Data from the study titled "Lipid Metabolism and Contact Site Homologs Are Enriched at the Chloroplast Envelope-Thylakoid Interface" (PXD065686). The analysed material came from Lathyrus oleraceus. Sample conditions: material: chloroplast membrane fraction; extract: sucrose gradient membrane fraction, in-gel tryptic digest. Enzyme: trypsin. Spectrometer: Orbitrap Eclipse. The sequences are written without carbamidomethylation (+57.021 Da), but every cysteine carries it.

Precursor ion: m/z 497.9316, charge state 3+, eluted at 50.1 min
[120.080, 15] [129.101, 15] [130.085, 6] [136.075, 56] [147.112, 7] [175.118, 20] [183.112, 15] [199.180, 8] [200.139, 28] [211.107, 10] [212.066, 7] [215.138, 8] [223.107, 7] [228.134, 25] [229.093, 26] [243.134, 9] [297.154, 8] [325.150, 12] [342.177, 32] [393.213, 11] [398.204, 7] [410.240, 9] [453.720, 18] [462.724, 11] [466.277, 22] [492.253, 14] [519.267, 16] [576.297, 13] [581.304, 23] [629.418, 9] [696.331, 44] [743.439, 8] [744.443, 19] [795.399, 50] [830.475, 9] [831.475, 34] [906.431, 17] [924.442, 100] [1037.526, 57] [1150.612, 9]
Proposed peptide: INNLIEVDDYKR
Conf.: 0.99
Modifications: none
Elemental formula: C65H106N18O22
Theoretical neutral mass: 1490.7729 Da
Error: +0.0 ppm
Matched intensity: 75%
Backbone bonds with an ion: 9 of 11
Order not fixed by the main ion series: I1-N2, Y10-K11
What each peak is:
y1+: 175.118
y3+: 466.277
y4+: 581.304
y5+: 696.331
y6+: 795.399
y6++: 398.204
y7+: 924.442
y7++: 462.724
y8+: 1037.526
y8++: 519.267
y9+: 1150.612
b2+: 228.134
b3+: 342.177
y7-H2O+: 906.431
y7-H2O++: 453.720
b2-NH3+: 211.107
b3-NH3+: 325.150
a2+: 200.139
prec-NH3+++: 492.253
int IE-CO: 215.138
int NN: 229.093
int IE: 243.134
imm. Y: 136.075